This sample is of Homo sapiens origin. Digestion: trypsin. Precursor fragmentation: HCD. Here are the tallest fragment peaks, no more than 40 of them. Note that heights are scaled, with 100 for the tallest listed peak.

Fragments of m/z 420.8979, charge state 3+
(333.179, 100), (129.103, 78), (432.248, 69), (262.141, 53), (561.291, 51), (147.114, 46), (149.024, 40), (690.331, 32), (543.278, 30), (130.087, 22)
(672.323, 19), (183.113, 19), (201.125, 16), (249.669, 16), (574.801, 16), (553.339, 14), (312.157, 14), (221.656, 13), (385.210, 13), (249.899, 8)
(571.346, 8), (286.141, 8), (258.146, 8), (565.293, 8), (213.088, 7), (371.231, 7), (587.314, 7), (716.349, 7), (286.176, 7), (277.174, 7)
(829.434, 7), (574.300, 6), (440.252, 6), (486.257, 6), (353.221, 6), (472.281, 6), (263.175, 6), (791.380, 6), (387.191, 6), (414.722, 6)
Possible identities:
  IKEVTEEVAN(+0.98)K: firm, 99%
Intensity explained: 79% | Protein: Mitofusin-1 (MFN1, Q8IWA4) | Position in protein: 398-408 | Organism: Homo sapiens | Observed mass: 1259.672 Da | Order not fixed by the main ion series: K2-E3
Labelled peaks:
(333.179, 100) y3, (129.103, 78) y1-H2O, (432.248, 69) y4, (262.141, 53) y2, (561.291, 51) y5, (147.114, 46) y1, (149.024, 40) unassigned, (690.331, 32) y6, (543.278, 30) y5-H2O, (130.087, 22) y1-NH3
(672.323, 19) y6-H2O, (183.113, 19) int VT-H2O, (201.125, 16) int VT, (249.669, 16) unassigned, (574.801, 16) unassigned, (553.339, 14) b5-H2O, (312.157, 14) unassigned, (221.656, 13) unassigned, (385.210, 13) unassigned, (249.899, 8) unassigned
(571.346, 8) b5, (286.141, 8) int VAN(+0.98), (258.146, 8) int KE, (565.293, 8) y10-H2O++, (213.088, 7) unassigned, (371.231, 7) b3, (587.314, 7) unassigned, (716.349, 7) unassigned, (286.176, 7) b5++, (277.174, 7) b5-H2O++
(829.434, 7) b7, (574.300, 6) y10++, (440.252, 6) unassigned, (486.257, 6) unassigned, (353.221, 6) b3-H2O, (472.281, 6) unassigned, (263.175, 6) unassigned, (791.380, 6) y7, (387.191, 6) y7-H2O++, (414.722, 6) unassigned